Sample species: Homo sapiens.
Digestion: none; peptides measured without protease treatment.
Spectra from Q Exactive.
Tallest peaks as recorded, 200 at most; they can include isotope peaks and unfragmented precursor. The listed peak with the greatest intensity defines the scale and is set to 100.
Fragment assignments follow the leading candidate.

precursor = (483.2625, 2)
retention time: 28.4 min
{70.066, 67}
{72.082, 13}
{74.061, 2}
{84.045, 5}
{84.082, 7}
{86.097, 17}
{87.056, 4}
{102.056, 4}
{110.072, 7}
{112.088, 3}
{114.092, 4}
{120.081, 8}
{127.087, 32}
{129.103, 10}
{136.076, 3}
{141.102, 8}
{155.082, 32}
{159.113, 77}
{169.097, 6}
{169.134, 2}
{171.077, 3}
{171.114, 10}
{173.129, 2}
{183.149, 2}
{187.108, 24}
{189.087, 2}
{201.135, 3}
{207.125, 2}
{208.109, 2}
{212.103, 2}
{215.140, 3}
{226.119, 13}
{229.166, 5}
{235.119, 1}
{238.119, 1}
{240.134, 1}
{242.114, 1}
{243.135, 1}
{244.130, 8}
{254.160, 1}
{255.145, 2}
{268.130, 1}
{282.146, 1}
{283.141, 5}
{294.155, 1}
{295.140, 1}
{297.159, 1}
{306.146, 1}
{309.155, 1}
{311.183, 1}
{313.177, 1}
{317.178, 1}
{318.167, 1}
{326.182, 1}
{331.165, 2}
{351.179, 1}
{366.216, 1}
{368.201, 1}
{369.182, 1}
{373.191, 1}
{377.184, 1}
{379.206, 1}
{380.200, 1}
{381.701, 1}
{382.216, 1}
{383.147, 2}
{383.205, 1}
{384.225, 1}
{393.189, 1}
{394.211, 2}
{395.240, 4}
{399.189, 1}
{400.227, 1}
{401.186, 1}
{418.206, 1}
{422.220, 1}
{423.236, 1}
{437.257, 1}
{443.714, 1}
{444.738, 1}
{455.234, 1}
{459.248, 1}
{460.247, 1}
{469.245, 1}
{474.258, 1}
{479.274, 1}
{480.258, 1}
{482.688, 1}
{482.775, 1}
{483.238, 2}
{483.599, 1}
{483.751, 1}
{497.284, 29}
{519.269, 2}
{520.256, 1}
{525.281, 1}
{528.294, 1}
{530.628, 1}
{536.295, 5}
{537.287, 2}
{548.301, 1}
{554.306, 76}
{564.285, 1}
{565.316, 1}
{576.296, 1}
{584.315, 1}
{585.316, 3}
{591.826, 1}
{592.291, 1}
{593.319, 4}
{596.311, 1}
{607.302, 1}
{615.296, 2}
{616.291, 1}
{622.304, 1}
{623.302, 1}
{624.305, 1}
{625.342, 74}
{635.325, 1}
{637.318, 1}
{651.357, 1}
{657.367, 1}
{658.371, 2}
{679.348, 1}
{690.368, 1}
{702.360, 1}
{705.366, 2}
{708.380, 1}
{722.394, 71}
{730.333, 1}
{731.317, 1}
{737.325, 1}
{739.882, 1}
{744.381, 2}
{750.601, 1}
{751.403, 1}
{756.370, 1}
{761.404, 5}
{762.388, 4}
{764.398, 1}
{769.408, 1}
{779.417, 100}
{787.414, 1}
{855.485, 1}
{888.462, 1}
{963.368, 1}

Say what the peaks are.
Imm-P (70.066), Imm-V (72.082), Imm-R-NH3 (112.088), GP-CO internal (127.087), GP internal (155.082), a(2) (159.113), b(2)-H2O (169.097), b(2) (187.108), b(3)-H2O (226.119), b(3) (244.130), PR internal (254.160), GPAG internal (283.141), GPR internal (311.183), y(7)++ (313.177), b(9)-NH3++ (381.701), y(4)-NH3 (383.205), b(5)-H2O (394.211), y(4) (400.227), b(6) (469.245), precursor-H2O++ (474.258), PAGPR internal (479.274), y(5)-NH3 (480.258), y(5) (497.284), PAGPRG internal (536.295), y(6) (554.306), y(7) (625.342), b(8)-NH3 (705.366), b(8) (722.394), b(9)-H2O (761.404), b(9)-NH3 (762.388), b(9) (779.417)

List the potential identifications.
{"SVGPAGPRGPA": 0.99}

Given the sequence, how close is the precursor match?
The calculated m/z is 483.2618, so the error is +1.5 ppm.

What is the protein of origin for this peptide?
Collagen alpha-2(I) chain (COL1A2, P08123), residues 1046 to 1056.

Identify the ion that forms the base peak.
Peak m/z 779.417 -> b(9): the first 9 residues (SVGPAGPRG), charge 1+.

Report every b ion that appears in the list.
b2, b3, b6, b8 and b9.